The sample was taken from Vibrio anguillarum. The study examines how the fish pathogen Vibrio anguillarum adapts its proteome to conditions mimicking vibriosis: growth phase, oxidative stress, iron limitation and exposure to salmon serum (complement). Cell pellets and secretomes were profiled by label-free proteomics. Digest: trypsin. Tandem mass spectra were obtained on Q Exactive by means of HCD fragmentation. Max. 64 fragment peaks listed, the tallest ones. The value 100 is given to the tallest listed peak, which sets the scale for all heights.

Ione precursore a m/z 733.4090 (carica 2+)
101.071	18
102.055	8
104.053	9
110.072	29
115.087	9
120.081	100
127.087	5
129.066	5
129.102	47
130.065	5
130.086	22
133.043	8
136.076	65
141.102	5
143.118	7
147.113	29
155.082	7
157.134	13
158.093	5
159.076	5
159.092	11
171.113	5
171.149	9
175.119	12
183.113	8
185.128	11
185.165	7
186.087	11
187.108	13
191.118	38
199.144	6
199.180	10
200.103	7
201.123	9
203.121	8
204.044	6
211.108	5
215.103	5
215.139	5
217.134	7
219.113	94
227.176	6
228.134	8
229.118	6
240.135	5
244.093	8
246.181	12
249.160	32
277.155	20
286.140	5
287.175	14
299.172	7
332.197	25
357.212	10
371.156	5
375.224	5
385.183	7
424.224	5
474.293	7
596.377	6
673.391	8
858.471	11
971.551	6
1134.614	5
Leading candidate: FAIYLNAAQVEVK
Probability: 99%
Mods: none
Molecular formula: C69H108N16O19
Monoisotopic mass: 1464.7977 Da
Precursor error: +3.9 ppm
Explained intensity: 72%
Bond coverage: 9 of 12
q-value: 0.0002
Protein: Mannose-6-phosphate isomerase (manA, A0AAW4B5Y3)
Position in protein: 336-348
Measured neutral mass: 1464.803 Da
Fragment matches:
imm. Q 101.071
imm. E 102.055
imm. F 120.081
y1-H2O 129.102
y1-NH3 130.086
imm. Y 136.076
y1 147.113
internal AI-CO 157.134
internal NA-CO 158.093
internal AI 185.128
internal NA 186.087
a2 191.118
internal AQ 200.103
internal VE-CO 201.123
internal VE-H2O 211.108
b2 219.113
internal LN 228.134
internal VE 229.118
y2 246.181
internal IY-CO 249.160
internal IY 277.155
internal LNA 299.172
b3 332.197
y3-H2O 357.212
y3 375.224
internal NAAQ 385.183
y4 474.293
y6 673.391
y8 858.471
y9 971.551
y10 1134.614